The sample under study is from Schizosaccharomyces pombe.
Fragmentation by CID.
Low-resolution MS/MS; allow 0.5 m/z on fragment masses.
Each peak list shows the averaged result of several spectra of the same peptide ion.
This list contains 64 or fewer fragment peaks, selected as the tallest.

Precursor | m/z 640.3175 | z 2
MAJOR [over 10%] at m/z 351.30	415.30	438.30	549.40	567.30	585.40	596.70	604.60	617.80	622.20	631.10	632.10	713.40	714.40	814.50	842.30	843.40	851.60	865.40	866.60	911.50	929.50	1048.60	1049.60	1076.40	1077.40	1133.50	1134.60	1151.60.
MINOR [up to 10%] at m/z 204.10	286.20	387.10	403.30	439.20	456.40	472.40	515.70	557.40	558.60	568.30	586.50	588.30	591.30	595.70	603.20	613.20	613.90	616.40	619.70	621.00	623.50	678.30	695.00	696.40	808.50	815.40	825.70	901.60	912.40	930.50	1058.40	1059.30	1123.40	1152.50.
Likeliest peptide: REEGLQESFGK 0.99
Mods: none | Formula: C54H86N16O20 | Theoretical neutral mass: 1278.6204 Da | Explained intensity: 62% | Cleavages seen: 10 of 10 | Residues whose order the peaks leave open: none
Fragment assignments: {"204.10": "y2", "286.20": "b2", "351.30": "y3", "387.10": "a3", "415.30": "b3", "438.30": "y4", "439.20": "y4+i", "472.40": "b4", "549.40": "y5-H2O", "567.30": "y5 or b5-H2O", "585.40": "b5", "586.50": "b5+i", "631.10": "precursor-H2O^2", "678.30": "y6-NH3", "696.40": "b6-NH3", "713.40": "b6", "714.40": "b6+i", "808.50": "y7", "842.30": "b7", "843.40": "b7+i", "865.40": "y8", "866.60": "y8+i", "911.50": "b8-H2O", "929.50": "b8", "930.50": "b8+i", "1058.40": "b9-H2O", "1076.40": "b9", "1077.40": "b9+i", "1123.40": "y10", "1133.50": "b10", "1134.60": "b10+i"}